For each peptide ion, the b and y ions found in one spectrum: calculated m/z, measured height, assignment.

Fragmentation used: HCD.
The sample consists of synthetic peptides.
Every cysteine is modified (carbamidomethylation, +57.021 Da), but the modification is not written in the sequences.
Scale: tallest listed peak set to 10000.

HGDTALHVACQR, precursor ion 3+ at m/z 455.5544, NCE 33
Ion at 175.1190, int. 1002 [y1]; Ion at 195.0876, int. 795 [b2]; Ion at 241.6033, int. 46 [b5(2+)]; Ion at 298.1454, int. 111 [b6(2+)]; Ion at 303.1775, int. 396 [y2]
Ion at 310.1146, int. 756 [b3]; Ion at 366.6748, int. 4958 [b7(2+)]; Ion at 385.6899, int. 3459 [y6(2+)]; Ion at 411.1623, int. 592 [b4]; Ion at 416.2090, int. 789 [b8(2+)]
Ion at 442.2320, int. 318 [y7(2+)]; Ion at 451.7276, int. 410 [b9(2+)]; Ion at 463.2082, int. 1488 [y3]; Ion at 477.7505, int. 210 [y8(2+)]; Ion at 482.1994, int. 3135 [b5]
Ion at 528.2744, int. 558 [y9(2+)]; Ion at 531.7429, int. 62 [b10(2+)]; Ion at 534.2453, int. 10000 [y4]; Ion at 585.7878, int. 210 [y10(2+)]; Ion at 595.2834, int. 8628 [b6]
Ion at 614.2986, int. 1746 [y11(2+)]; Ion at 633.3137, int. 8672 [y5]; Ion at 732.3423, int. 457 [b7]; Ion at 770.3726, int. 2378 [y6]; Ion at 883.4567, int. 385 [y7]
Ion at 954.4938, int. 129 [y8]

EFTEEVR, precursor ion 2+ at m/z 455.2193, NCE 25
Ion at 175.1190, int. 2622 [y1]; Ion at 266.6399, int. 112 [y4(2+)]; Ion at 274.1874, int. 4690 [y2]; Ion at 277.1183, int. 1152 [b2]; Ion at 317.1638, int. 5371 [y5(2+)]
Ion at 378.1660, int. 135 [b3]; Ion at 390.6980, int. 548 [y6(2+)]; Ion at 403.2299, int. 7954 [y3]; Ion at 507.2086, int. 48 [b4]; Ion at 532.2725, int. 6982 [y4]
Ion at 633.3203, int. 10000 [y5]; Ion at 780.3887, int. 412 [y6]

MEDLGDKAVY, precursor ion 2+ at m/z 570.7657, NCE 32
Ion at 182.0812, int. 8682 [y1]; Ion at 261.0904, int. 7109 [b2]; Ion at 281.1496, int. 1244 [y2]; Ion at 352.1867, int. 55 [y3]; Ion at 376.1173, int. 10000 [b3]
Ion at 383.2107, int. 69 [y7(2+)]; Ion at 395.1760, int. 117 [b7(2+)]; Ion at 430.6945, int. 594 [b8(2+)]; Ion at 480.2816, int. 1198 [y4]; Ion at 489.2014, int. 588 [b4]
Ion at 505.2455, int. 54 [y9(2+)]; Ion at 546.2228, int. 403 [b5]; Ion at 595.3086, int. 598 [y5]; Ion at 652.3301, int. 3225 [y6]; Ion at 661.2498, int. 991 [b6]
Ion at 765.4141, int. 1354 [y7]; Ion at 789.3447, int. 1058 [b7]; Ion at 860.3818, int. 4758 [b8]; Ion at 880.4411, int. 3044 [y8]; Ion at 959.4503, int. 1941 [b9]
Ion at 1009.4836, int. 1333 [y9]

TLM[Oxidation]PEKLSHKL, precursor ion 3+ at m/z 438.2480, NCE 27
Ion at 132.1019, int. 1234 [y1]; Ion at 215.1390, int. 2820 [b2]; Ion at 260.1969, int. 989 [y2]; Ion at 299.1896, int. 338 [y5(2+)]; Ion at 362.1744, int. 569 [b3]
Ion at 397.2558, int. 483 [y3]; Ion at 415.2280, int. 280 [b7(2+)]; Ion at 427.7584, int. 224 [y7(2+)]; Ion at 476.2847, int. 6187 [y8(2+)]; Ion at 549.8024, int. 10000 [y9(2+)]
Ion at 591.3210, int. 213 [b10(2+)]; Ion at 597.3719, int. 588 [y5]; Ion at 606.3445, int. 1359 [y10(2+)]; Ion at 725.4669, int. 544 [y6]; Ion at 854.5094, int. 278 [y7]
Ion at 951.5622, int. 1356 [y8]

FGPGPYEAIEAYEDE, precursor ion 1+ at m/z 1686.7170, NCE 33
Ion at 263.0874, int. 1201 [y2]; Ion at 302.1499, int. 941 [b3]; Ion at 359.1714, int. 5381 [b4]; Ion at 456.2242, int. 2432 [b5]; Ion at 619.2875, int. 7681 [b6]
Ion at 748.3301, int. 6138 [b7]; Ion at 819.3672, int. 10000 [b8]; Ion at 932.4512, int. 5625 [b9]; Ion at 1061.4939, int. 3149 [b10]; Ion at 1132.5310, int. 2190 [b11]
Ion at 1482.6271, int. 2103 [y13]

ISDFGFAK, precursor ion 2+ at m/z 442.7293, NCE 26
Ion at 147.1128, int. 256 [y1]; Ion at 201.1234, int. 1479 [b2]; Ion at 218.1499, int. 664 [y2]; Ion at 285.1577, int. 24 [y5(2+)]; Ion at 316.1503, int. 187 [b3]
Ion at 365.2183, int. 284 [y3]; Ion at 386.1872, int. 29 [y7(2+)]; Ion at 422.2398, int. 797 [y4]; Ion at 569.3082, int. 2155 [y5]; Ion at 667.3086, int. 87 [b6]
Ion at 684.3351, int. 4048 [y6]; Ion at 771.3672, int. 10000 [y7]

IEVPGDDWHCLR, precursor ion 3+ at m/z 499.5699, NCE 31
Ion at 175.1190, int. 660 [y1]; Ion at 243.1339, int. 4436 [b2]; Ion at 288.2030, int. 215 [y2]; Ion at 293.1499, int. 203 [y4(2+)]; Ion at 342.2024, int. 179 [b3]
Ion at 386.1896, int. 399 [y5(2+)]; Ion at 443.7031, int. 293 [y6(2+)]; Ion at 448.2337, int. 1046 [y3]; Ion at 501.2165, int. 405 [y7(2+)]; Ion at 529.7272, int. 1296 [y8(2+)]
Ion at 578.2537, int. 10000 [y9(2+)]; Ion at 585.2926, int. 1323 [y4]; Ion at 611.3035, int. 85 [b6]; Ion at 627.7878, int. 829 [y10(2+)]; Ion at 692.3091, int. 28 [y11(2+)]
Ion at 771.3719, int. 1086 [y5]; Ion at 886.3988, int. 424 [y6]; Ion at 1001.4258, int. 240 [y7]; Ion at 1058.4473, int. 978 [y8]; Ion at 1155.5000, int. 486 [y9]

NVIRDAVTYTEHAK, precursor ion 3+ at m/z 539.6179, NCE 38
Ion at 147.1128, int. 10000 [y1]; Ion at 214.1186, int. 1143 [b2]; Ion at 218.1499, int. 1793 [y2]; Ion at 355.2088, int. 1940 [y3]; Ion at 484.2514, int. 750 [y4]
Ion at 585.2991, int. 2866 [y5]; Ion at 598.3307, int. 1273 [b5]; Ion at 669.3679, int. 2732 [b6]; Ion at 702.3675, int. 1401 [y12(2+)]; Ion at 748.3624, int. 2241 [y6]
Ion at 768.4363, int. 2150 [b7]; Ion at 849.4101, int. 2440 [y7]; Ion at 869.4839, int. 757 [b8]

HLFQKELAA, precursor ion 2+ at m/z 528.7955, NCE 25
Ion at 161.0921, int. 1428 [y2]; Ion at 251.1503, int. 9326 [b2]; Ion at 274.1761, int. 600 [y3]; Ion at 392.2110, int. 901 [b6(2+)]; Ion at 398.2187, int. 1022 [b3]
Ion at 448.7531, int. 6660 [b7(2+)]; Ion at 460.2660, int. 224 [y8(2+)]; Ion at 484.2716, int. 10000 [b8(2+)]; Ion at 526.2772, int. 2161 [b4]; Ion at 531.3137, int. 899 [y5]
Ion at 654.3722, int. 850 [b5]; Ion at 659.3723, int. 1160 [y6]; Ion at 783.4148, int. 1255 [b6]; Ion at 806.4407, int. 8613 [y7]; Ion at 896.4988, int. 1642 [b7]
Ion at 919.5247, int. 2190 [y8]

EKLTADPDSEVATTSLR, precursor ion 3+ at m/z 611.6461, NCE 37
Ion at 175.1190, int. 1857 [y1]; Ion at 258.1448, int. 845 [b2]; Ion at 288.2030, int. 447 [y2]; Ion at 371.2289, int. 1000 [b3]; Ion at 375.2350, int. 1407 [y3]
Ion at 472.2766, int. 274 [b4]; Ion at 476.2827, int. 2517 [y4]; Ion at 479.2298, int. 90 [b9(2+)]; Ion at 543.3137, int. 417 [b5]; Ion at 543.7511, int. 108 [b10(2+)]
Ion at 577.3304, int. 5762 [y5]; Ion at 648.3675, int. 10000 [y6]; Ion at 658.3406, int. 1803 [b6]; Ion at 747.4359, int. 3276 [y7]; Ion at 870.4203, int. 534 [b8]
Ion at 876.4785, int. 616 [y8]; Ion at 957.4524, int. 457 [b9]; Ion at 963.5106, int. 690 [y9]; Ion at 1078.5375, int. 233 [y10]; Ion at 1086.4950, int. 1368 [b10]
Ion at 1185.5634, int. 83 [b11]